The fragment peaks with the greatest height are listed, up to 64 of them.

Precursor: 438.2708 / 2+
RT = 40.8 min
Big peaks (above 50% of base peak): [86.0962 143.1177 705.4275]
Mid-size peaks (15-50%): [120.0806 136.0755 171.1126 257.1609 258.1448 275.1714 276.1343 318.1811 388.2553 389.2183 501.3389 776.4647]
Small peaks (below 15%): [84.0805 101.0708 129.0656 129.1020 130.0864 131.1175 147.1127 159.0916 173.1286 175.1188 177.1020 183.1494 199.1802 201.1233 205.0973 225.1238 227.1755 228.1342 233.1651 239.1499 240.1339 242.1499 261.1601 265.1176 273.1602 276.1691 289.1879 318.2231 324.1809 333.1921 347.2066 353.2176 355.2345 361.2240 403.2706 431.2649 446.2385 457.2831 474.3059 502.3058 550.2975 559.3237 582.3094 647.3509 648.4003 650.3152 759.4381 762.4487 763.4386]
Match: IGGLFVAAK (prob. 95%)
Mods: none
Chemical formula: C42H70N10O10
Calculated mass: 874.5276 Da
Mass error: -0.7 ppm
Intensity explained: 57%
Bond coverage: 6 of 8
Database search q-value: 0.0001
Observed mass: 874.527 Da
Order not fixed by the main ion series: L4-F5
Ion assignments:
* 84.0805 = K-NH3 immonium
* 86.0962 = L/I immonium
* 120.0806 = F immonium
* 129.1020 = y1-H2O
* 130.0864 = y1-NH3
* 143.1177 = a2
* 147.1127 = y1
* 171.1126 = b2
* 201.1233 = y2-NH3
* 228.1342 = b3
* 233.1651 = int(LF-CO)
* 242.1499 = int(VAA)
* 261.1601 = int(LF)
* 289.1879 = y3
* 318.1811 = int(GLF)
* 353.2176 = y7^2+
* 388.2553 = y4
* 389.2183 = int(FVAA)
* 431.2649 = int(LFVA)
* 705.4275 = y7
* 762.4487 = y8

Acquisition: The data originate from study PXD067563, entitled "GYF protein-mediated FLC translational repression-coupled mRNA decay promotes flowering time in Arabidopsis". Sample source (organism): Arabidopsis thaliana. Recorded for this sample: material: seedlings; time: 1 week old; genotype: wild type; treatment: GFP-Trap pull-down; extract: GFP-Trap immunoprecipitate, on-bead digest. Digestion protease: trypsin. Acquired on Orbitrap Eclipse with HCD.